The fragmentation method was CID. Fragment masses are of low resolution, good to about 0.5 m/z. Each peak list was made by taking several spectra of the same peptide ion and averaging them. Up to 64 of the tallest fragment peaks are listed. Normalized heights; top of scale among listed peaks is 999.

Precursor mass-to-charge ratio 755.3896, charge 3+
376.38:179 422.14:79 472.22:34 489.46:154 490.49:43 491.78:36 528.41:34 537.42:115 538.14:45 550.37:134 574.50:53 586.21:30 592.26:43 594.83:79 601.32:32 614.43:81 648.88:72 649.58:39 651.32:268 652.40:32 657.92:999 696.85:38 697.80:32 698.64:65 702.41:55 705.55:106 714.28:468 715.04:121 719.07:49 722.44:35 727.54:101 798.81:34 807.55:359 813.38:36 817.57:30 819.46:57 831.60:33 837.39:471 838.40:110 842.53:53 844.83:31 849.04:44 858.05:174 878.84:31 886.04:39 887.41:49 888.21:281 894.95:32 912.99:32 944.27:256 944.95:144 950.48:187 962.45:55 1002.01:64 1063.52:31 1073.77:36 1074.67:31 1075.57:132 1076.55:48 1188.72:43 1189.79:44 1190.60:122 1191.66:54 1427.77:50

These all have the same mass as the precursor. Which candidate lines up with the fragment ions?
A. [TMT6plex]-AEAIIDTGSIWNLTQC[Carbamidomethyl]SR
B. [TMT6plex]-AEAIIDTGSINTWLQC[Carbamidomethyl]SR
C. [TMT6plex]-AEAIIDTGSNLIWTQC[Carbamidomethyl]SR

C: [TMT6plex]-AEAIIDTGSNLIWTQC[Carbamidomethyl]SR. Matched b and y fragment ions: 7 for A, 7 for B and 10 for C.

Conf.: confident
Marked peaks:
b11 2+: 657.92
y6: 837.39
b12 2+: 714.28
b13 2+: 807.55
y5: 651.32
y7: 950.48
b14 2+: 858.05
y4: 550.37
y6 iso1: 838.40
b12-H2O 2+: 705.55
b5: 727.54
b4: 614.43
y3: 422.14
b11-H2O 2+: 648.88
b16 2+: 1002.01
y6-H2O: 819.46
b6: 842.53
b12: 1427.77
b14-H2O 2+: 849.04
b10 2+: 601.32
b15-H2O 2+: 912.99
y8: 1063.52